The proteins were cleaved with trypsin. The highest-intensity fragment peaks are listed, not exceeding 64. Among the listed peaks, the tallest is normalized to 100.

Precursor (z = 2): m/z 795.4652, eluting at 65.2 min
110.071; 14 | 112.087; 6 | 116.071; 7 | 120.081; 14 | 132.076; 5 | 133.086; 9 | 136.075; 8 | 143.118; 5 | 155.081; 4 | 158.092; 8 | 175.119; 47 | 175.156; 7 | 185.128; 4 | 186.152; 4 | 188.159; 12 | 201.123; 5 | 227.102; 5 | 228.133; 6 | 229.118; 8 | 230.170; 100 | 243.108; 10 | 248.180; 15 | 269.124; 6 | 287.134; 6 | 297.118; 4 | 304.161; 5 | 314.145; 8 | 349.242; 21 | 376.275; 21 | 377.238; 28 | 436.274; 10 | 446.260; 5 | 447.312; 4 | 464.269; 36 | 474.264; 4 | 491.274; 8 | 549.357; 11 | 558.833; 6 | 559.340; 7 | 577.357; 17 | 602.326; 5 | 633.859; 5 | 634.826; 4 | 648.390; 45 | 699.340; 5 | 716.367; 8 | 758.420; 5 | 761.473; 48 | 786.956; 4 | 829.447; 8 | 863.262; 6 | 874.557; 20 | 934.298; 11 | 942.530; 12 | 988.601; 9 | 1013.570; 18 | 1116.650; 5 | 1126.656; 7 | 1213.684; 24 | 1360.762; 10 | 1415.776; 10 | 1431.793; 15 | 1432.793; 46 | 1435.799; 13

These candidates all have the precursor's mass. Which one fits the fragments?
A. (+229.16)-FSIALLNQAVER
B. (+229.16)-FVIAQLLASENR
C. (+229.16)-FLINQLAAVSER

(+229.16)-FSIALLNQAVER, listed as A.

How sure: 99%
Labelled peaks:
230.170  intact tag
761.473  b5
175.119  y1
648.390  b4
464.269  b2
377.238  b1
1213.684  y11
349.242  a1
874.557  b6
1013.570  y9
577.357  b3
120.081  imm F
942.530  y8
549.357  a3
436.274  a2
243.108  NQ internal
988.601  b7
829.447  y7
229.118  VE internal
158.092  y1-17
314.145  NQA internal
716.367  y6
1126.656  y10
559.340  b3-18
228.133  LN internal
287.134  y2-17
112.087  imm R-17
446.260  b2-18
304.161  y2
201.123  SI internal
1116.650  b8
699.340  y6-17
602.326  y5
786.956  prec-17^2
185.128  IA internal
474.264  y4